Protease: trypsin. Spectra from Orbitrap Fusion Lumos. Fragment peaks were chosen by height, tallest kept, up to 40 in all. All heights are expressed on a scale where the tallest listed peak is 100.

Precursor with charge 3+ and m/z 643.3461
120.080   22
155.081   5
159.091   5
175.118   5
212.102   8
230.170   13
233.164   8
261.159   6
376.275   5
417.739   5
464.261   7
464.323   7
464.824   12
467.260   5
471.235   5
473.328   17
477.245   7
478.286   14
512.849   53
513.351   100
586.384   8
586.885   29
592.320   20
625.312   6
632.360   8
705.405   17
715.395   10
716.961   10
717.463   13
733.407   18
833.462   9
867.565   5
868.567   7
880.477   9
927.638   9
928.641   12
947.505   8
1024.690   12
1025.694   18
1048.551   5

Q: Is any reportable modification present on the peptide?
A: Yes, the peptide is modified: a TMT 6/10/11-plex tag on the N-terminus.

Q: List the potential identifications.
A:
1. (+229.16)-FTPGTFTNQIQAAFR (confidence 99%)

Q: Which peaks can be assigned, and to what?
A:
  175.118 y1
  464.261 y4
  592.320 y5
  705.405 y6
  833.462 y7
  947.505 y8
  1048.551 y9
  478.286 b2
  632.360 b4
  733.407 b5
  880.477 b6
  715.395 b5-H2O
  120.080 immonium F
  230.170 whole tag

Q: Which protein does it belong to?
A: Small ribosomal subunit protein uS2 (RPSA, A0ABI7WWY9), residues 103 to 117.

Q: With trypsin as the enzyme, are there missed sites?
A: The peptide contains none.